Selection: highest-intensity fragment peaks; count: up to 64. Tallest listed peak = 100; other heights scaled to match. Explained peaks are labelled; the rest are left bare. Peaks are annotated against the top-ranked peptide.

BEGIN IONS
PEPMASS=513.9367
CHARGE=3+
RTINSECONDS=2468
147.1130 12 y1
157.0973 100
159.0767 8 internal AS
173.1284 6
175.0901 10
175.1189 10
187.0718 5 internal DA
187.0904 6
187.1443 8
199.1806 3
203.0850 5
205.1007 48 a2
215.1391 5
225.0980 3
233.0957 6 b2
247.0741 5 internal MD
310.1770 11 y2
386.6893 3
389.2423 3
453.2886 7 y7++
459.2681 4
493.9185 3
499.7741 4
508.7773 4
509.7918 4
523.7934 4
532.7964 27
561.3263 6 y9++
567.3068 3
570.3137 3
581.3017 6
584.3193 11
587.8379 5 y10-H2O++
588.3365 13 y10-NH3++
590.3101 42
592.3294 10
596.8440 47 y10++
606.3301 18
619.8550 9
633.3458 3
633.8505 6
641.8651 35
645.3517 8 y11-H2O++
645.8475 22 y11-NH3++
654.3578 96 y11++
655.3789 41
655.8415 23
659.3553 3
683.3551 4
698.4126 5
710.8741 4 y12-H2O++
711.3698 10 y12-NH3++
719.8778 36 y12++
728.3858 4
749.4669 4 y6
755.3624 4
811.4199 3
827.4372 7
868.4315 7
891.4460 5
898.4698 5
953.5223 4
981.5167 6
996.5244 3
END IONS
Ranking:
1. TMDASERGRLLYK (very high, 99%)
Modified residues: none
Formula: C65H110N20O21S
Precursor mass error: +0.5 ppm
Explained intensity: 42%
Bond coverage: 8 of 12
Protein match: Aldehyde dehydrogenase 1A1 (ALDH1A1, P15437)
Protein positions: 79-91
Taxon: Equus caballus
Precursor neutral mass: 1538.788 Da
Order not fixed by the main ion series: S5-E6, G8-L11

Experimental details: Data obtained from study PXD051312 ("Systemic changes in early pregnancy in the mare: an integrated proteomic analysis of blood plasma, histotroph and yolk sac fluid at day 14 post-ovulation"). Sample organism: Equus caballus. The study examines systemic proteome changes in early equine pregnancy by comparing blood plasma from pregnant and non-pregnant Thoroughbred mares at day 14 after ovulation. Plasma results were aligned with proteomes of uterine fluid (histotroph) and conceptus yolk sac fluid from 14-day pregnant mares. The protease used was trypsin. Fragmentation by HCD.